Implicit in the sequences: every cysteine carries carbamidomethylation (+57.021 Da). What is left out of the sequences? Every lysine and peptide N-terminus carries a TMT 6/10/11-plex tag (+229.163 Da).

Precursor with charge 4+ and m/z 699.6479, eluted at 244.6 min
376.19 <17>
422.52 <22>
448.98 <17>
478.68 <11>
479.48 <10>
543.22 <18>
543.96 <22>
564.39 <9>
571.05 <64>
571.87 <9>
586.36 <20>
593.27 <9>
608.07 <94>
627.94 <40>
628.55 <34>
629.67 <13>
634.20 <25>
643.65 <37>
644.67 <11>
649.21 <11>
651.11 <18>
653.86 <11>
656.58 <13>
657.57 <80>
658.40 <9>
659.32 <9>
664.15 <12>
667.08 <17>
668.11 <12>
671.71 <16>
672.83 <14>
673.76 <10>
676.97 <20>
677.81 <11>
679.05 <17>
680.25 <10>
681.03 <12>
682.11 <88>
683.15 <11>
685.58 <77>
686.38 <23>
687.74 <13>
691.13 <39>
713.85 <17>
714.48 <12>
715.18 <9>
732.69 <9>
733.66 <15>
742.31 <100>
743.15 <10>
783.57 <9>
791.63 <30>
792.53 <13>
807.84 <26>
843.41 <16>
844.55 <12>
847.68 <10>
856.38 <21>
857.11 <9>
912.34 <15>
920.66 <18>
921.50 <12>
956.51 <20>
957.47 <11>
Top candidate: SDLLNALEEVIDNPFYKK
Certainty: almost certain
Other candidates: n/a
Modified residues: only the fixed ones
Calculated monoisotopic mass: 2794.5725 Da
Share of listed intensity explained: 34%
Bond coverage: 8 of 17
Observed mass: 2794.562 Da
Annotation:
376.19 <17> (y_1)
422.52 <22> (unassigned)
448.98 <17> (unassigned)
478.68 <11> (unassigned)
479.48 <10> (unassigned)
543.22 <18> (unassigned)
543.96 <22> (unassigned)
564.39 <9> (unassigned)
571.05 <64> (y_5^2 or y_10^3)
571.87 <9> (unassigned)
586.36 <20> (unassigned)
593.27 <9> (unassigned)
608.07 <94> (b_9^2)
627.94 <40> (y_6^2)
628.55 <34> (unassigned)
629.67 <13> (unassigned)
634.20 <25> (unassigned)
643.65 <37> (unassigned)
644.67 <11> (unassigned)
649.21 <11> (unassigned)
651.11 <18> (unassigned)
653.86 <11> (unassigned)
656.58 <13> (unassigned)
657.57 <80> (b_10^2)
658.40 <9> (unassigned)
659.32 <9> (unassigned)
664.15 <12> (unassigned)
667.08 <17> (unassigned)
668.11 <12> (unassigned)
671.71 <16> (unassigned)
672.83 <14> (unassigned)
673.76 <10> (unassigned)
676.97 <20> (unassigned)
677.81 <11> (unassigned)
679.05 <17> (unassigned)
680.25 <10> (unassigned)
681.03 <12> (unassigned)
682.11 <88> (unassigned)
683.15 <11> (unassigned)
685.58 <77> (y_7^2)
686.38 <23> (unassigned)
687.74 <13> (unassigned)
691.13 <39> (unassigned)
713.85 <17> (unassigned)
714.48 <12> (unassigned)
715.18 <9> (unassigned)
732.69 <9> (unassigned)
733.66 <15> (y_2)
742.31 <100> (unassigned)
743.15 <10> (unassigned)
783.57 <9> (unassigned)
791.63 <30> (y_9^2)
792.53 <13> (unassigned)
807.84 <26> (unassigned)
843.41 <16> (b_6)
844.55 <12> (unassigned)
847.68 <10> (unassigned)
856.38 <21> (unassigned)
857.11 <9> (unassigned)
912.34 <15> (unassigned)
920.66 <18> (y_11^2)
921.50 <12> (unassigned)
956.51 <20> (b_7)
957.47 <11> (b_7 M+1)

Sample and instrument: Organism: Rattus norvegicus. Liver homogenised, or plasma depleted of six abundant proteins; SDS denaturation, TCEP/iodoacetamide, acetone precipitation, trypsin/LysC digest, TMT labelling, high-pH reversed-phase fractionation into 8 fractions; nanoLC C18 75 cm, Orbitrap Fusion Lumos SPS-MS3. Enzyme: trypsin. The spectra come from Orbitrap Fusion Lumos, and fragmentation was by CID. Fragment tolerance: 0.5 m/z.